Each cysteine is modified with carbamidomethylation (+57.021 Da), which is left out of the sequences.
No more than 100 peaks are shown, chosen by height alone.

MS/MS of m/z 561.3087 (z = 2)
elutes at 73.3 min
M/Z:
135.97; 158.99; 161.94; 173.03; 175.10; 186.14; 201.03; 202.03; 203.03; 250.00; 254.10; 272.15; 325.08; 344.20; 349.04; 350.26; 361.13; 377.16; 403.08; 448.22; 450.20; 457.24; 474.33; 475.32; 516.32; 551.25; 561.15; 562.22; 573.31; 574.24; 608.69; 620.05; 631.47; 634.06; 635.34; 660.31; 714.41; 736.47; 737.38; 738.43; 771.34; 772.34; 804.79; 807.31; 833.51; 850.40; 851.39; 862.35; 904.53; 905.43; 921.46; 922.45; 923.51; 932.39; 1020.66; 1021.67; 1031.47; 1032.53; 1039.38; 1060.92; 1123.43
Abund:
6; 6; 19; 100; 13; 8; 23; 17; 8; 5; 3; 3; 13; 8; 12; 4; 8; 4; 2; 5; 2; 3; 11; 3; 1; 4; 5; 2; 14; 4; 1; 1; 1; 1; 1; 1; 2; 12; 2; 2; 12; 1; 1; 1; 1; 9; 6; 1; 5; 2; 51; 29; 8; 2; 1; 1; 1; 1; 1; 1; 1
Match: TVANYVIWR, 99%
Modifications: none
Elemental formula: C53H80N14O13
Bond coverage: 7 of 8
Protein: Phosphate-regulating neutral endopeptidase PHEX isoform X1 (phex, A0AC58IPQ3)
Taxon: Danio rerio
Precursor neutral mass: 1120.603 Da
Peak annotations: immonium Y at 135.97, immonium W at 158.99, a2 at 173.03, y1 at 175.10, b2 at 201.03, b3-H2O at 254.10, b3 at 272.15, y2-NH3 at 344.20, y2 at 361.13, y3-NH3 at 457.24, y3 at 474.33, y3 iso1 at 475.32, y4 at 573.31, y4 iso1 at 574.24, y5 at 736.47, y5 iso1 at 737.38, y6 at 850.40, y6 iso1 at 851.39, y7-NH3 at 904.53, y7-NH3 iso1 at 905.43, y7 at 921.46, y7 iso1 at 922.45

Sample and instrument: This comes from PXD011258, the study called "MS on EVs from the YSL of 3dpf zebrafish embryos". Derived from Danio rerio. The study characterises extracellular vesicles (exosomes) in zebrafish using CD63-pHluorin as a marker. EVs from cultured zebrafish fibroblasts were profiled first. Then EVs from dissociated 3 dpf embryos expressing CD63-pHluorin in the yolk syncytial layer were enriched by GFP-trap and compared with a background pull-down from non-expressing control embryos. Protein cleavage by trypsin. Spectra from LTQ Orbitrap, fragmentation method HCD. Fragment m/z values are accurate only to about 0.5.